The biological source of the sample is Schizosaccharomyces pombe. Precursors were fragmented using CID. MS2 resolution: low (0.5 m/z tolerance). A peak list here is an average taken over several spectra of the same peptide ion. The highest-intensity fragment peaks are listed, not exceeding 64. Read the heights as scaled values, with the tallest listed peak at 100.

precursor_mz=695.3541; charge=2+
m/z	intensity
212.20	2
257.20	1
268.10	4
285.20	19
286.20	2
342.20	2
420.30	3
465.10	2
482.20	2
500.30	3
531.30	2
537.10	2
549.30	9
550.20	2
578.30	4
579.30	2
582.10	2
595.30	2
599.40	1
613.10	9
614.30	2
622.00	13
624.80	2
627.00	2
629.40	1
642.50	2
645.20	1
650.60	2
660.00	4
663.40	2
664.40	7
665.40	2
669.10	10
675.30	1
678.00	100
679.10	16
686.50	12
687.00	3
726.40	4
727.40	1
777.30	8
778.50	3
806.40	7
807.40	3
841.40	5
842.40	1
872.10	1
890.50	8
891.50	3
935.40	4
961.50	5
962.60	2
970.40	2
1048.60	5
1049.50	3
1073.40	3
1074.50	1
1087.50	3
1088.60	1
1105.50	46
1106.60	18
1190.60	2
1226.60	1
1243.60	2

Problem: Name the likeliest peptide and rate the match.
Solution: FHGSALLDESSVK [confident]

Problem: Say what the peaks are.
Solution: 268.10 = b2-NH3 | 285.20 = b2 | 342.20 = b3 | 420.30 = y4 | 500.30 = b5 | 531.30 = y5-H2O | 549.30 = y5 | 550.20 = y5 isotope | 595.30 = b6-H2O | 622.00 = y12++ | 664.40 = y6 | 665.40 = y6 isotope | 686.50 = prec-H2O++ | 726.40 = b7 | 727.40 = b7 isotope | 777.30 = y7 | 841.40 = b8 | 842.40 = b8 isotope | 890.50 = y8 | 891.50 = y8 isotope | 961.50 = y9 | 962.60 = y9 isotope | 970.40 = b9 | 1048.60 = y10 | 1049.50 = y10 isotope | 1087.50 = y11-H2O | 1105.50 = y11 | 1106.60 = y11 isotope | 1243.60 = b12

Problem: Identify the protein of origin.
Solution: Fatty acid synthase subunit beta (fas1, Q9UUG0), residues 143 to 155.